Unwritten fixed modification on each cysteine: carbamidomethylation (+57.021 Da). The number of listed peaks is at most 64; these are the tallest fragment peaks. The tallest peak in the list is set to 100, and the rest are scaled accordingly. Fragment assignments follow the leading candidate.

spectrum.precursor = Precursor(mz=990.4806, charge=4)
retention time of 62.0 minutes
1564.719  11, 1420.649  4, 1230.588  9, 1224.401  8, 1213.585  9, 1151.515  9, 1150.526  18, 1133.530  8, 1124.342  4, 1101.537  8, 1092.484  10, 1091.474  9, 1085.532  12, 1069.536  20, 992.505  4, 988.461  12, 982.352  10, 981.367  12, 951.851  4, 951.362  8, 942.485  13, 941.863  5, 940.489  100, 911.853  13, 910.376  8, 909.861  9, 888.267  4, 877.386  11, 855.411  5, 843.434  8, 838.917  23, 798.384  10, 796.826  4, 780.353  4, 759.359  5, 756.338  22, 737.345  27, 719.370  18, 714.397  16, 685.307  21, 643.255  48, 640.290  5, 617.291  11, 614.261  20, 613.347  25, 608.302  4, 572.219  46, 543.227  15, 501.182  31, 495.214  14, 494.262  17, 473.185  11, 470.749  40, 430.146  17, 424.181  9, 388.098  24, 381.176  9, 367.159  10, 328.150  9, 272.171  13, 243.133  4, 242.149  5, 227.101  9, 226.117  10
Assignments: 940.49 y8, 470.75 y8^2, 613.35 y5, 838.92 y16^2, 1069.54 y9, 1150.53 b11, 494.26 int(PGPEL), 714.40 y6, 272.17 y2, 1085.53 y21^2, 617.29 int(PGSFLD), 1564.72 b15, 367.16 int(PPGD), 381.18 int(PGPE), 328.15 int(TEP), 424.18 int(PPGDG), 843.43 y7, 640.29 int(PSTEPQ), 242.15 b3, 759.36 b8
Ranked matches:
1. GLAEPGSFLDYPSTEPQPGPELPPGDGALEPETPMLPR | 90%
PTMs: none | Formula: C177H268N42O59S | Monoisotopic mass: 3957.8983 Da | Intensity explained: 40% | Precursor neutral mass: 3957.893 Da

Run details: Sample organism: Homo sapiens. Digestion: trypsin. The experiment used HCD for fragmentation.